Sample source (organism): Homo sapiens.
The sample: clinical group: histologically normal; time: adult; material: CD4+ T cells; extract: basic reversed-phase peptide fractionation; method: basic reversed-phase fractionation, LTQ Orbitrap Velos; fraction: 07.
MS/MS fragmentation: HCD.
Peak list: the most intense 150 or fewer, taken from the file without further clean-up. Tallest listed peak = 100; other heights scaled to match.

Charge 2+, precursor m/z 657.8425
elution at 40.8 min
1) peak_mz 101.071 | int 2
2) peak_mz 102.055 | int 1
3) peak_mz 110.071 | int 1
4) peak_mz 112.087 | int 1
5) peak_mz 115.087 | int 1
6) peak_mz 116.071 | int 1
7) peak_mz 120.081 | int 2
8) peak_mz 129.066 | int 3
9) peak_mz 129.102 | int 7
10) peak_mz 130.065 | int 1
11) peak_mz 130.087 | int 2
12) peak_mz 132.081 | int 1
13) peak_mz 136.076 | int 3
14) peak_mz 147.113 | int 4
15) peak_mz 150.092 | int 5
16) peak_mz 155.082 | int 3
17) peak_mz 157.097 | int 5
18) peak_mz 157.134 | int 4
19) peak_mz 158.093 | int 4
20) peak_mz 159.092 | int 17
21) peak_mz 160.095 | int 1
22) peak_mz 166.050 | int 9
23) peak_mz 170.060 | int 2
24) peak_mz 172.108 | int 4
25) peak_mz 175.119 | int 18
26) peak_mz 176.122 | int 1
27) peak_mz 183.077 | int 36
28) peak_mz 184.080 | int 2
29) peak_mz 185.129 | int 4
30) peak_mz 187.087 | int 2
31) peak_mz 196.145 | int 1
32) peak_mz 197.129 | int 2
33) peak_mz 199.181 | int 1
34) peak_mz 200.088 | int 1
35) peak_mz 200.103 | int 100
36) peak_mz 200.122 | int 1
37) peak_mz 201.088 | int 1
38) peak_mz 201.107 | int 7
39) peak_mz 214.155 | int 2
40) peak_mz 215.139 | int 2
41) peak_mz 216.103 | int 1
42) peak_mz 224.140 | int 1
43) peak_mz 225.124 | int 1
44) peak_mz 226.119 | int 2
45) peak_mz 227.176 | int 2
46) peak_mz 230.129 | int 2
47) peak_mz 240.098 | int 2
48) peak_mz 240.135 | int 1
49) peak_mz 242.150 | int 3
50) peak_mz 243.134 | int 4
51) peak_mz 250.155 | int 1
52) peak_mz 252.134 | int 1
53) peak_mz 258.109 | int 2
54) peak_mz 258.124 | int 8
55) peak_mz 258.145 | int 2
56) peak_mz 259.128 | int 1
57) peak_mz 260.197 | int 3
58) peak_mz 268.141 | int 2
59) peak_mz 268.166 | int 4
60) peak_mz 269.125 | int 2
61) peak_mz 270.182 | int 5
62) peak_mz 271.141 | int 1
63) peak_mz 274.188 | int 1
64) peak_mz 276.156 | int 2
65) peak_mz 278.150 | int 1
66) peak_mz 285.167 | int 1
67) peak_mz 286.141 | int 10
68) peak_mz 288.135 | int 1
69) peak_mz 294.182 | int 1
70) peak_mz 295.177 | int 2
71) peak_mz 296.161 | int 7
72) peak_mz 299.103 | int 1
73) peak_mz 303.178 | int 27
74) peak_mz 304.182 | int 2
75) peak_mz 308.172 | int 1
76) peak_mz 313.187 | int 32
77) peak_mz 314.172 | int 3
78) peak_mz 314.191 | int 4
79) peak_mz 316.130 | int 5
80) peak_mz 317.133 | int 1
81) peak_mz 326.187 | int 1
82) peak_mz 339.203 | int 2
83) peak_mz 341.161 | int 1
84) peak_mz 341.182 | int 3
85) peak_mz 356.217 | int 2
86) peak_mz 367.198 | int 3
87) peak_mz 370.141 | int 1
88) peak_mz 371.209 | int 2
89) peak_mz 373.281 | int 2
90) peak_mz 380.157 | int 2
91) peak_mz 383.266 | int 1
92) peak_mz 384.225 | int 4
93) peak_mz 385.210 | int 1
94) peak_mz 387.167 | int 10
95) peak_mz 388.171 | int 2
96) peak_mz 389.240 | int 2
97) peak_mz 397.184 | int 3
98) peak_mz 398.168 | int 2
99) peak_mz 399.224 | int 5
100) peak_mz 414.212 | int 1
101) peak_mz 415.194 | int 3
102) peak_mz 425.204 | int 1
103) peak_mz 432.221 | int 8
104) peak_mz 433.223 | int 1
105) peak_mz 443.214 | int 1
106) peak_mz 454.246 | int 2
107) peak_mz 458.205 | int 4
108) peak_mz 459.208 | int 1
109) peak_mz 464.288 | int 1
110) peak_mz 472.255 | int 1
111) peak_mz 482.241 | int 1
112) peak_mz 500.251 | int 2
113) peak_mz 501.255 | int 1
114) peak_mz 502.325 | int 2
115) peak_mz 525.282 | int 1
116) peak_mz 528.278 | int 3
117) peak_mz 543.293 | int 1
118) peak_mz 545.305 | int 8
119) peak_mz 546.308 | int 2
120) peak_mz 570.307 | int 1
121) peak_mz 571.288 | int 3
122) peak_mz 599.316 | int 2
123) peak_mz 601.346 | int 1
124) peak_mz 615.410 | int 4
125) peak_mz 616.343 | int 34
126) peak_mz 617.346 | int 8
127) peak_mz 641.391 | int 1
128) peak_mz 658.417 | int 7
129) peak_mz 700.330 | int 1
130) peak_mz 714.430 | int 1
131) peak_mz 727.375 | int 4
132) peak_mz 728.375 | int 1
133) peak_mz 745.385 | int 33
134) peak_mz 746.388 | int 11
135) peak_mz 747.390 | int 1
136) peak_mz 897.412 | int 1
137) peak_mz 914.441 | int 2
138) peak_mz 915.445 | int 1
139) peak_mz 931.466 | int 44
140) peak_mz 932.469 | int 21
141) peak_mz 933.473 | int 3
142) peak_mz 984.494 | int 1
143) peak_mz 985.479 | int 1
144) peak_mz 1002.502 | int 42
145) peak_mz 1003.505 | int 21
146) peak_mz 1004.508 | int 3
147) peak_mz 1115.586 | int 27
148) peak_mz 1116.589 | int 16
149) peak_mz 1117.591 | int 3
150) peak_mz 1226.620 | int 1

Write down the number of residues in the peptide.
The peptide has 11 residues.

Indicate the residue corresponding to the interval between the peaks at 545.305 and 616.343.
Gap: 71.038 | Match: alanine (A) | Residue mass: 71.037

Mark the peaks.
imm Q 101.071
imm E 102.055
imm R-NH3 112.087
internal-LA-CO 157.134
y1-NH3 158.093
imm W 159.092
imm W isotope 160.095
a2 172.108
y1 175.119
y1 isotope 176.122
b2-NH3 183.077
b2-NH3 isotope 184.080
internal-LA 185.129
b2 200.103
internal-EA 201.088
b2 isotope 201.107
internal-QL-CO 214.155
internal-LE-CO 215.139
internal-LE-H2O 225.124
internal-AW-CO 230.129
internal-EQ-H2O 240.098
internal-QL 242.150
internal-LE 243.134
internal-EQ 258.109
internal-AW 258.124
internal-AW isotope 259.128
y2-H2O 285.167
internal-WE-CO 288.135
b3-H2O 295.177
b3-NH3 296.161
y2 303.178
y2 isotope 304.182
b3 313.187
internal-EAL 314.172
b3 isotope 314.191
internal-WE 316.130
internal-WE isotope 317.133
b4-NH3 367.198
internal-LAW 371.209
b4 384.225
internal-AWE 387.167
internal-AWE isotope 388.171
y3-H2O 414.212
y3-NH3 415.194
y3 432.221
y3 isotope 433.223
internal-EALE 443.214
internal-AWEA 458.205
internal-AWEA isotope 459.208
internal-LAWE 500.251
internal-LAWE isotope 501.255
y4-NH3 528.278
y4 545.305
y4 isotope 546.308
b5 570.307
y5-NH3 599.316
y5 616.343
y5 isotope 617.346
y6-H2O 727.375
y6-H2O isotope 728.375
y6 745.385
y6 isotope 746.388
y6 2nd isotope 747.390
y7-NH3 914.441
y7-NH3 isotope 915.445
y7 931.466
y7 isotope 932.469
y7 2nd isotope 933.473
y8-H2O 984.494
y8-NH3 985.479
y8 1002.502
y8 isotope 1003.505
y8 2nd isotope 1004.508
y9 1115.586
y9 isotope 1116.589
y9 2nd isotope 1117.591
y10-NH3 1226.620

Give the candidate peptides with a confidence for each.
* AQLAWEALEQR (secure, 99%)

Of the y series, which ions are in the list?
y1, y2, y3, y4, y5, y6, y7, y8 and y9.

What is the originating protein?
Protein unc-13 homolog D (UNC13D, Q70J99), residues 717 to 727.

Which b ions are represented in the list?
b2, b3, b4 and b5.

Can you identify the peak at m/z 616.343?
At m/z 616.343 the ion is y5, which denotes the last 5 residues (ALEQR), charge 1+.